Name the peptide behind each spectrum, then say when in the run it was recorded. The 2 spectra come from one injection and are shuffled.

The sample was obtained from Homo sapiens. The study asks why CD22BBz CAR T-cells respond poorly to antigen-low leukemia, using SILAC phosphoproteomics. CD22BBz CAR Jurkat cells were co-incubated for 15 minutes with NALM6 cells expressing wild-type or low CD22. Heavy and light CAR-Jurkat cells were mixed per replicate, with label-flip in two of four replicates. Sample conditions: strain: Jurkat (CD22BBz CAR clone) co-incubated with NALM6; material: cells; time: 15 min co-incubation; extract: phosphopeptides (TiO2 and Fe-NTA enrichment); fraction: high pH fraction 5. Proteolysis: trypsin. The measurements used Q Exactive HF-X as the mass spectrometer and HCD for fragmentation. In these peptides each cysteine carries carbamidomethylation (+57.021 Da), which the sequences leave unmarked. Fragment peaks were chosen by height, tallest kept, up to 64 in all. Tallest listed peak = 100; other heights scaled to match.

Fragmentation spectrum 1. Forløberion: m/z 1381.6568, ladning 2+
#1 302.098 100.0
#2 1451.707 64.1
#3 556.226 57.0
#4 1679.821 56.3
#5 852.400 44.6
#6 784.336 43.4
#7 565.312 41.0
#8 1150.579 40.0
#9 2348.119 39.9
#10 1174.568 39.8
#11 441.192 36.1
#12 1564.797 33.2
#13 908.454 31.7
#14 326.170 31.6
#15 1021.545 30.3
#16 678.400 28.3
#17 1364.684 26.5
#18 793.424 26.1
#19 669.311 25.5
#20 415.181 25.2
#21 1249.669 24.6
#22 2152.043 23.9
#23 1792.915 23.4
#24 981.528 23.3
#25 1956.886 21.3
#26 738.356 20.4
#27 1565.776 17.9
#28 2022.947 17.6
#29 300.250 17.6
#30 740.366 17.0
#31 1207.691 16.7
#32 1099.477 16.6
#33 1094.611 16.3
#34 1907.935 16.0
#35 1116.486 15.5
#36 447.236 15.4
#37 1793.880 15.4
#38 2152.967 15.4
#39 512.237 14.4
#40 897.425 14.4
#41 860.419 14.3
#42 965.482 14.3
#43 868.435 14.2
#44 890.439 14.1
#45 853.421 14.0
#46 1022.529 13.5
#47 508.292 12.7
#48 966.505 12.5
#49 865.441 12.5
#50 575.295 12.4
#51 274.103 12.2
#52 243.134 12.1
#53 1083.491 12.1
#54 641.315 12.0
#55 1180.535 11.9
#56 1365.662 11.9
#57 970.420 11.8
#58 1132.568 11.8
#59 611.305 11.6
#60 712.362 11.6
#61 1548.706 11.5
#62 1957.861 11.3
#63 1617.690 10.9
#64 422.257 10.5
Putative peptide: DGELPVEDDIDLSDVELDDLGK(+4)DEL (confident, 99%)
Peak labels: {"y4+": 508.292, "y5+": 565.312, "y6+": 678.400, "y7+": 793.424, "y8+": 908.454, "y9+": 1021.545, "y10+": 1150.579, "y11+": 1249.669, "y12+": 1364.684, "y13+": 1451.707, "y14+": 1564.797, "y15+": 1679.821, "y16+": 1792.915, "y17+": 1907.935, "y18+": 2022.947, "y21+": 2348.119, "y21++": 1174.568, "b3+": 302.098, "b4+": 415.181, "b5+": 512.237, "b6+": 611.305, "b10+": 1083.491, "y2-H2O+": 243.134, "y8-H2O+": 890.439, "y10-H2O+": 1132.568, "a3+": 274.103, "int. PVE": 326.170, "int. PVEDD": 556.226, "int. PVEDDI": 669.311}
tR = 122.5 min

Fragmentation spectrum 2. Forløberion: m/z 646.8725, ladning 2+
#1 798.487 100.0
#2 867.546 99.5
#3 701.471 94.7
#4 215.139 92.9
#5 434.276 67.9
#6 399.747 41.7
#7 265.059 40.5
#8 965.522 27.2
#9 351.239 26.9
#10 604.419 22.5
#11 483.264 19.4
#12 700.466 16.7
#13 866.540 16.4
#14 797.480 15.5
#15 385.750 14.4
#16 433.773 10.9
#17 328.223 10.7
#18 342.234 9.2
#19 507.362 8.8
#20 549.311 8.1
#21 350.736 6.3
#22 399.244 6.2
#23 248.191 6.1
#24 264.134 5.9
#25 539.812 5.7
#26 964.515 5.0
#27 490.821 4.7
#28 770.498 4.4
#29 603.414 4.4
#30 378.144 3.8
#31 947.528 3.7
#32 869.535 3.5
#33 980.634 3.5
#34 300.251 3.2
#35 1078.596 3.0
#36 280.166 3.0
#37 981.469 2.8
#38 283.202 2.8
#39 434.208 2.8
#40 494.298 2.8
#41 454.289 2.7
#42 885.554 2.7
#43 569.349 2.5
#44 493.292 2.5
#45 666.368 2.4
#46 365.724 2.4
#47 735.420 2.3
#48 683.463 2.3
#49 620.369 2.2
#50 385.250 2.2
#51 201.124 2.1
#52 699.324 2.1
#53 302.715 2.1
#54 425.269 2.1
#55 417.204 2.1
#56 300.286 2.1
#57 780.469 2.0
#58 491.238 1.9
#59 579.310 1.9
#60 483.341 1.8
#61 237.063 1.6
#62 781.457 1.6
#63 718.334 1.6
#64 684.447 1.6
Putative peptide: TLIPS(ph)PPPR(+6)PK(+4) (confident, 99%)
Peak labels: {"y2+": 248.191, "y4+": 507.362, "y5+": 604.419, "y5++": 302.715, "y6+": 701.471, "y6++": 351.239, "y8+": 965.522, "y8++": 483.264, "y9+": 1078.596, "y9++": 539.812, "b2+": 215.139, "b3+": 328.223, "y6-NH3+": 684.447, "y7-H3PO4+": 770.498, "y7-H3PO4++": 385.750, "y8-H3PO4+": 867.546, "y8-H3PO4++": 434.276, "y9-H3PO4+": 980.634, "y9-H3PO4++": 490.821, "b5-H3PO4+": 494.298, "int. PS(ph)-CO": 237.063, "int. PS(ph)": 265.059, "int. IPS(ph)": 378.144, "int. PPPR(+6)": 454.289, "int. PS(ph)PPPR(+6)": 718.334}
tR = 57.1 min